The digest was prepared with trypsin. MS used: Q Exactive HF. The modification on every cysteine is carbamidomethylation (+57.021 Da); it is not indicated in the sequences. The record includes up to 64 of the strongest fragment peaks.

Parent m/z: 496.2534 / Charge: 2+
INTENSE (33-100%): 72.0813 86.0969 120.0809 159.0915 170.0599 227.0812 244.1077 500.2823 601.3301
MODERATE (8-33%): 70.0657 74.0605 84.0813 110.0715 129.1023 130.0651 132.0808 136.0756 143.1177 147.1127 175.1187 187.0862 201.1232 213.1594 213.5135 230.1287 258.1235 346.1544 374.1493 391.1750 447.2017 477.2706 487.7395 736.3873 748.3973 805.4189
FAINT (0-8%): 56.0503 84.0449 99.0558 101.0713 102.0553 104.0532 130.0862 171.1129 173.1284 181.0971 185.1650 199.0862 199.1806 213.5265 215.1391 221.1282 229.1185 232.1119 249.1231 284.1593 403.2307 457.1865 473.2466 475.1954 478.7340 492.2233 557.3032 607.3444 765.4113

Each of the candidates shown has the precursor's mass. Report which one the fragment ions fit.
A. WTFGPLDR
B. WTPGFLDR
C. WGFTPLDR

Choose C, WGFTPLDR. b and y ion matches: 6 for A, 3 for B and 9 for C.

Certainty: secure, 99%
What each peak is:
  70.0657 P immonium
  74.0605 T immonium
  86.0969 L/I immonium
  120.0809 F immonium
  159.0915 W immonium
  175.1187 y1
  201.1232 LD-CO internal
  221.1282 FT-CO internal
  229.1185 LD internal
  244.1077 b2
  249.1231 FT internal
  391.1750 b3
  403.2307 y3
  487.7395 p-NH3++
  492.2233 b4
  500.2823 y4
  601.3301 y5
  748.3973 y6
  805.4189 y7